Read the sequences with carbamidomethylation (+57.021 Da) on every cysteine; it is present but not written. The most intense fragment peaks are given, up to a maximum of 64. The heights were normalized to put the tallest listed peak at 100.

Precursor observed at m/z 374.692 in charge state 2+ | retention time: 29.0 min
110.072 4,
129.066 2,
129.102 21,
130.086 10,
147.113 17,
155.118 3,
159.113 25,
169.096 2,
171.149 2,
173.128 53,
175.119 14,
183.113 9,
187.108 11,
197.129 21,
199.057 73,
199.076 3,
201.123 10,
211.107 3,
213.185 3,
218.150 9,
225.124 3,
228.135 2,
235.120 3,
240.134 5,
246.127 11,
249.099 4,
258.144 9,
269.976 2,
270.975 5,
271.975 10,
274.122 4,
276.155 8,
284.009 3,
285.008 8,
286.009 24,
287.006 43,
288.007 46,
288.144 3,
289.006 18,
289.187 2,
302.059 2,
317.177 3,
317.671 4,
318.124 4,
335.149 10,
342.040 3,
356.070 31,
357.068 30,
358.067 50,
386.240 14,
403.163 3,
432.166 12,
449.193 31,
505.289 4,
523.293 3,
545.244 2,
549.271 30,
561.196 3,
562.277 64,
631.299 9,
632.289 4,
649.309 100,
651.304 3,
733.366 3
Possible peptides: {"VSLNCR": "99%"}
Modifications: only the fixed ones
Chemical formula: C29H53N11O10S
Intensity explained: 31%
Protein: Contactin-1 (CNTN1, Q12860)
Protein's organism: Homo sapiens
Measured neutral mass: 747.369 Da
Stretches of unproven order: none
Annotation: y5 at 649.309, y4 at 562.277, y3 at 449.193, a2 at 159.113, y1 at 175.119, y3-NH3 at 432.166, b2 at 187.108, y2 at 335.149, y5-H2O at 631.299, y2-NH3 at 318.124, y4-NH3 at 545.244, b2-H2O at 169.096

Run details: Biological source: Homo sapiens. Enzymatic digestion was performed using trypsin. MS/MS fragmentation: HCD.